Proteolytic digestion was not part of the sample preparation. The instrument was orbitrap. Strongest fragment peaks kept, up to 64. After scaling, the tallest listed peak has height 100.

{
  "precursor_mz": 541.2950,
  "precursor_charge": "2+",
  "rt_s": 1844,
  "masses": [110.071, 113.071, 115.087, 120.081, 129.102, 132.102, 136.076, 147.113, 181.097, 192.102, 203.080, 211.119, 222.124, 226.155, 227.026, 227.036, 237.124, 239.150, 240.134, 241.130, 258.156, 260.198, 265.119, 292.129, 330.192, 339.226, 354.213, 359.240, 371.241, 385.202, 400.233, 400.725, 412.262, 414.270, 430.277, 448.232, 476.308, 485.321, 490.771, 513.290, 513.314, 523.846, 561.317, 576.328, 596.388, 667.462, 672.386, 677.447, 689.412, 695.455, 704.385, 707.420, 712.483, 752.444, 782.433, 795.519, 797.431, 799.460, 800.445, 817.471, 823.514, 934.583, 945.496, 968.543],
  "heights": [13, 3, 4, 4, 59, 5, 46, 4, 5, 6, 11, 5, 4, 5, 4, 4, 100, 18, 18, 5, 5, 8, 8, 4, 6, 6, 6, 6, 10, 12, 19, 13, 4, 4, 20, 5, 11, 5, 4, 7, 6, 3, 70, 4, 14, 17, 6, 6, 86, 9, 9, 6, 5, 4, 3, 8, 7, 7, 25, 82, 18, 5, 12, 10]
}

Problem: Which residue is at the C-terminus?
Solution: Leucine or isoleucine [L/I].

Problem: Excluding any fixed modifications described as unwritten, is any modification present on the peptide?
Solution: The answer is no.

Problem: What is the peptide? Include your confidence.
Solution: TYQKMARAL (prob. 0.99)

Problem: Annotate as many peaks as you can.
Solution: y_1 = 132.102, y_3 = 359.240, y_4 = 430.277, y_5 = 561.317, y_6 = 689.412, y_7 = 817.471, y_8++ = 490.771, b_2 = 265.119, y_6-NH3 = 672.386, y_7-NH3 = 800.445, y_7-NH3++ = 400.725, a_2 = 237.124, int(YQ) = 292.129, immonium Y = 136.076
Apparently also in the isolation window: TRIPKVQKL [z=2] - b_2 = 258.156, y_2 = 260.198, b_3 = 371.241, b_5 = 596.388, b_6 = 695.455, b_7 = 823.514